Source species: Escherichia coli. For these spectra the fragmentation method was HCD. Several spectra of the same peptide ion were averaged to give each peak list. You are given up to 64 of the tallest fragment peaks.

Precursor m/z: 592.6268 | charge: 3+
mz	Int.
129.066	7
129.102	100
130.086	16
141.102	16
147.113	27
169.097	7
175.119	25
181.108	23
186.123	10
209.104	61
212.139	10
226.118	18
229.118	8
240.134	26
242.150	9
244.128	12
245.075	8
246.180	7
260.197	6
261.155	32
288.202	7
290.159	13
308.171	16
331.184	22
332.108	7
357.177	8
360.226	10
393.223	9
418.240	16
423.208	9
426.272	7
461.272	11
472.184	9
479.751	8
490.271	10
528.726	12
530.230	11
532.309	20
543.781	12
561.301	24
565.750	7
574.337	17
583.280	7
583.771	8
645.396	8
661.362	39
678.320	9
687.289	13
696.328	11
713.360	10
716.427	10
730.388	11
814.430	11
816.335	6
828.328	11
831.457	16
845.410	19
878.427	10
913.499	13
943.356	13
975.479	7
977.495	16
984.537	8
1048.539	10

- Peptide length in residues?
  It has 16 residues.

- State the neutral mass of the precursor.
  With 1.00728 as the proton mass, (m/z − 1.00728) × 3 = 1774.859 Da.

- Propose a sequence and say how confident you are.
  {"AK(cm)DEADEKDAIATVNK": "99%"}

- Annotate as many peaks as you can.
  129.10 (y1-H2O) | 130.09 (y1-NH3) | 147.11 (y1) | 240.13 (b2-H2O) | 244.13 (y2-NH3) | 261.16 (y2) | 360.23 (y3) | 461.27 (y4) | 532.31 (y5) | 645.40 (y6) | 716.43 (y7) | 814.43 (y8-NH3) | 831.46 (y8)

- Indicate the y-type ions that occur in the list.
  y1, y2, y3, y4, y5, y6, y7 and y8.

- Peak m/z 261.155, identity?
  At m/z 261.155 the ion is y2, which denotes the last 2 residues (NK), charge 1+.

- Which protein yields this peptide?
  Small ribosomal subunit protein bS1 (rpsA, P0AG67), residues 521 to 536.